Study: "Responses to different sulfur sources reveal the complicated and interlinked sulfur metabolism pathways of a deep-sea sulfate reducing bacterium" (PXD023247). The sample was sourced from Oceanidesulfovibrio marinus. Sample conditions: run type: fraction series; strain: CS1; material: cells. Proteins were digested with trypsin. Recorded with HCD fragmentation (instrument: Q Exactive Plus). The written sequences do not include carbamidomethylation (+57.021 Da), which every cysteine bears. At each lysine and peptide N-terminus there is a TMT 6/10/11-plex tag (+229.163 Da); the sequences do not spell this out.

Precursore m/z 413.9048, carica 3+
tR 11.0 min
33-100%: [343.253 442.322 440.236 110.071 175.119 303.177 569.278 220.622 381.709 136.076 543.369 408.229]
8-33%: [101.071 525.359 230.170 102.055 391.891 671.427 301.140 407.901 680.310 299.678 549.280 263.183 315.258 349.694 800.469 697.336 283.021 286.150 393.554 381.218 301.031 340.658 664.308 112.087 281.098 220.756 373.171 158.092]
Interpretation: LVTQEHQR (prob. 99%)
Elemental formula: C50[13C]4H91N16[15N]O16
Error: -0.7 ppm
Bonds covered: 7 of 7
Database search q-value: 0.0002
Marked peaks: 101.071: imm Q; 102.055: imm E; 110.071: imm H; 112.087: imm R-NH3; 158.092: y1-NH3; 175.119: y1; 220.622: y3++; 230.170: tag ion; 286.150: y2-NH3; 303.177: y2; 315.258: a1; 340.658: y5-NH3++; 343.253: b1; 407.901: prec-H2O+++; 408.229: prec-NH3+++; 440.236: y3; 442.322: b2; 525.359: b3-H2O; 543.369: b3; 569.278: y4; 671.427: b4; 680.310: y5-NH3; 697.336: y5; 800.469: b5